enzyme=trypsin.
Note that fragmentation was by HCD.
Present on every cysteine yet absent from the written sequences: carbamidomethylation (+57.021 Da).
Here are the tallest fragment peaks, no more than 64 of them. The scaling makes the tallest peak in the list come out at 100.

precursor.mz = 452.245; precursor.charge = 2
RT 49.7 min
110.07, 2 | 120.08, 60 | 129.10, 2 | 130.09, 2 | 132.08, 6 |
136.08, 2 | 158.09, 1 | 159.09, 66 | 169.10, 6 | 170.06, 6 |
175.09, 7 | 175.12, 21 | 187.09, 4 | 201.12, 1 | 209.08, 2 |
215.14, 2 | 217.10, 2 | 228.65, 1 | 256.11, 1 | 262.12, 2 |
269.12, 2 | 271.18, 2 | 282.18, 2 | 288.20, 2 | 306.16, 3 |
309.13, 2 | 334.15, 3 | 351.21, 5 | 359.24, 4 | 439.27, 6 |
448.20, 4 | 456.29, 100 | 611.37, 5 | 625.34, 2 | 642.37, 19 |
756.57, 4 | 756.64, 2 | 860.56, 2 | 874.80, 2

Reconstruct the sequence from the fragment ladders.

The precursor is at m/z 452.245, its charge is 2+, and its neutral mass is 902.475 Da.

y-ion ladder, read starting at the C-terminus, from H2O plus a proton (19.018):
y1 175.12: +156.10 = R
y2 288.20: +113.08 = L/I
y3 359.24: +71.04 = A
y4 456.29: +97.05 = P
y5 642.37: +186.08 = W
From the final y ion to the whole peptide (MH+): 261.11 = possibly F + N

Stepping through the b ions from the N-terminus, beginning from a proton (1.007):
b ion 262.12: +261.11 = possibly F + N
b ion 448.20: +186.08 = W

So far the sequence reads [gap 261.11]WPALR, with masses in place of the unread parts. L is written for L/I.

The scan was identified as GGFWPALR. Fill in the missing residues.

261.11: GGF, 261.111 by calculation
Peptide mass: 902.476 Da (calculated).

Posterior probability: 99%
Identified fragments:
456.29 y4+
159.09 immonium W
120.08 immonium F
175.12 y1+
642.37 y5+
169.10 internal PA
439.27 y4-NH3+
448.20 b4+
359.24 y3+
334.15 internal FW
306.16 internal FW-CO
271.18 y2-NH3+
262.12 b3+
288.20 y2+
282.18 internal PAL
625.34 y5-NH3+
158.09 y1-NH3+
228.65 y4++